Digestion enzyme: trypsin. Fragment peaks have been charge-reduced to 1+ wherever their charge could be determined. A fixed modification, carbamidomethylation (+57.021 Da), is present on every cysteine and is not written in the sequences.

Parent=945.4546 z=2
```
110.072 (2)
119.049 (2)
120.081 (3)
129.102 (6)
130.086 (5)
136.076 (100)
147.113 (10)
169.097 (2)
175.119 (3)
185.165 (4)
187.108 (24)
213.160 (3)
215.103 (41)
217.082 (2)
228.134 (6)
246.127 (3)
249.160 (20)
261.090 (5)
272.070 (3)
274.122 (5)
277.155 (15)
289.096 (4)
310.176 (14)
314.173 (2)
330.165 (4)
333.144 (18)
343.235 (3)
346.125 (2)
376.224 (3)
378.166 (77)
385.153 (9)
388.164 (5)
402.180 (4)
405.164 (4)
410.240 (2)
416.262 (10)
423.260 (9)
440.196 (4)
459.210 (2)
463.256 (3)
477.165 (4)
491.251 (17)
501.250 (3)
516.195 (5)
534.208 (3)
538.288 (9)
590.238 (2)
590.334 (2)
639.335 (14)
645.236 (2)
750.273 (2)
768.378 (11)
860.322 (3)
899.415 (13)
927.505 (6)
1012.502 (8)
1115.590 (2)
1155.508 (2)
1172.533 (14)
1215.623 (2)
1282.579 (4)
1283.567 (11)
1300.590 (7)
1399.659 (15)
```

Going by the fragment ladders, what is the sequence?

The precursor sits at m/z 945.4546 with charge 2+, so the neutral mass is 1888.895 Da.

y series from the C-terminal end, starting value H2O + H+ (19.018):
y1 147.113: +128.095 = K
y2 310.176: +163.063 = Y
y3 423.260: +113.084 = L/I
y4 538.288: +115.028 = D
y5 639.335: +101.047 = T
y6 768.378: +129.043 = E
y7 899.415: +131.037 = M
y8 1012.502: +113.087 = L/I
y9 1172.533: +160.031 = C(+57.02)
y10 1300.590: +128.057 = Q
y11 1399.659: +99.069 = V
Intact peptide (MH+) less the final y ion: 490.24 = a gap, not read here

We read the b series from the N-terminus, starting from a proton (1.007):
b2 215.103: +214.096 = a gap (could be D + V, in either order)
b3 378.166: +163.063 = Y
b4 491.251: +113.085 = L/I

Putting the steps together: [214.096]YLVQCLMETDLYK. This is not a full sequence. L = Leu or Ile.

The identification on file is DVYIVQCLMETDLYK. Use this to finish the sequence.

214.096 Da is DV, whose residues add up to 214.095.
The whole peptide comes to 1888.895 Da, against 1888.895 measured.

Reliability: 99%
Explained peaks: y1-H2O at 129.102, y1-NH3 at 130.086, immonium Y at 136.076, y1 at 147.113, int. IV-CO at 185.165, a2 at 187.108, int. IV at 213.160, b2 at 215.103, int. TD at 217.082, int. VQ at 228.134, int. CL-CO at 246.127, int. YI-CO at 249.160, int. ME at 261.090, int. CL at 274.122, int. YI at 277.155, int. QC at 289.096, y2 at 310.176, int. TDL at 330.165, int. ETD at 346.125, int. VYI at 376.224, b3 at 378.166, int. VQC at 388.164, int. QCL at 402.180, int. CLM at 405.164, y3 at 423.260, int. ETDL at 459.210, a4 at 463.256, int. METD at 477.165, b4 at 491.251, int. IVQC at 501.250, int. CLME at 534.208, y4 at 538.288, y5 at 639.335, y6 at 768.378, y7 at 899.415, y8 at 1012.502, y9-NH3 at 1155.508, y9 at 1172.533, y10-H2O at 1282.579, y10-NH3 at 1283.567, y10 at 1300.590, y11 at 1399.659